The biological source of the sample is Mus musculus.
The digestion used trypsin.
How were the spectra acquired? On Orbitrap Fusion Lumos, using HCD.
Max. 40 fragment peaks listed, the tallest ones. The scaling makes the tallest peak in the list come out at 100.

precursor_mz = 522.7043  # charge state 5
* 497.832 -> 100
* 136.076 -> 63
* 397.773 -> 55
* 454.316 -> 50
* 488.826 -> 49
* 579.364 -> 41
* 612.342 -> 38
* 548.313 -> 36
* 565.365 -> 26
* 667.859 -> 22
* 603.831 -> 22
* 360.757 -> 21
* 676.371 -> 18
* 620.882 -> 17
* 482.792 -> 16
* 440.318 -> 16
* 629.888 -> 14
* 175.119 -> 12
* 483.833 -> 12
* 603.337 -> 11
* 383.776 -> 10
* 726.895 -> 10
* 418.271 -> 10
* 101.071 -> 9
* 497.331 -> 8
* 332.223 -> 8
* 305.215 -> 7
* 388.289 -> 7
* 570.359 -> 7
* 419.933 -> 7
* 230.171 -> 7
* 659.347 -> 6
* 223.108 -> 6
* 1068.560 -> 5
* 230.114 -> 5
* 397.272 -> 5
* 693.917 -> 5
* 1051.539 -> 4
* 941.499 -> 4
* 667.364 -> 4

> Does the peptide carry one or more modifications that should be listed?
Yes. Modification entry: a TMTpro tag on the N-terminus, a TMTpro tag on K2 and a TMTpro tag on K13.

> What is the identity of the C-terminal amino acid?
That is arginine (R).

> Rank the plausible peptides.
[TMTpro]-GK[TMTpro]LSYTQQMEDLK[TMTpro]R
Confidence in the match: 99%

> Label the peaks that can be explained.
101.071 immonium Q, 136.076 immonium Y, 175.119 y1, 230.114 int. TQ, 305.215 whole tag, 360.757 y3++, 397.773 b2++, 418.271 y4++, 454.316 b3++, 482.792 y5++, 488.826 b4-H2O++, 497.832 b4++, 548.313 y6++, 570.359 b5-H2O++, 579.364 b5++, 603.337 y7-H2O++, 603.831 y7-NH3++, 612.342 y7++, 620.882 b6-H2O++, 629.888 b6++, 667.364 y8-H2O++, 667.859 y8-NH3++, 676.371 y8++, 693.917 b7++, 726.895 y9++

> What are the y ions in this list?
y1, y3, y4, y5, y6, y7, y8 and y9.

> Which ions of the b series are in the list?
b2, b3, b4, b5, b6 and b7.